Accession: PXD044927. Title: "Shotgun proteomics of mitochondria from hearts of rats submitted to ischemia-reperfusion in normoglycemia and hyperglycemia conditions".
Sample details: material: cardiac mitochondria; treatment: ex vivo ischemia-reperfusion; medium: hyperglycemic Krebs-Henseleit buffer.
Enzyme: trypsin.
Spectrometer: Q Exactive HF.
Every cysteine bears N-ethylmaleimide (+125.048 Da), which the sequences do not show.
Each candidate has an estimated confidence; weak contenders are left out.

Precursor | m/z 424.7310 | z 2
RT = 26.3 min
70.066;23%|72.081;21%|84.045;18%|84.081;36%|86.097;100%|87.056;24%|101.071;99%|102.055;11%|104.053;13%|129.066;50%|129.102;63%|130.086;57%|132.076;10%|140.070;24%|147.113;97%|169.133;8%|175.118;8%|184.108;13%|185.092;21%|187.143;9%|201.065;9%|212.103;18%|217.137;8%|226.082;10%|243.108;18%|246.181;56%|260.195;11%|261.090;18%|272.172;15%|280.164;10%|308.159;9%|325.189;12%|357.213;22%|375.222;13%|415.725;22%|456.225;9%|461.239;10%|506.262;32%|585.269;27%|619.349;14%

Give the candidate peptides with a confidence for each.
QTLMEVK
Confidence: 99%

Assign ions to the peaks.
72.081: imm(V), 84.045: imm(E-H2O), 84.081: imm(K-NH3), 86.097: imm(L/I), 101.071: a1, 102.055: imm(E), 104.053: imm(M), 129.102: y1-H2O, 130.086: y1-NH3, 147.113: y1, 212.103: b2-H2O, 246.181: y2, 261.090: internal-ME, 325.189: b3-H2O, 357.213: y3-H2O, 375.222: y3, 415.725: precursor-H2O^2+, 456.225: b4-H2O, 506.262: y4, 585.269: b5-H2O, 619.349: y5

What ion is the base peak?
m/z 86.097 is assigned as imm(L/I), that is, the immonium ion of leucine or isoleucine.

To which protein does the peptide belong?
Hexokinase-1 (Hk1, P05708), residues 482 to 488.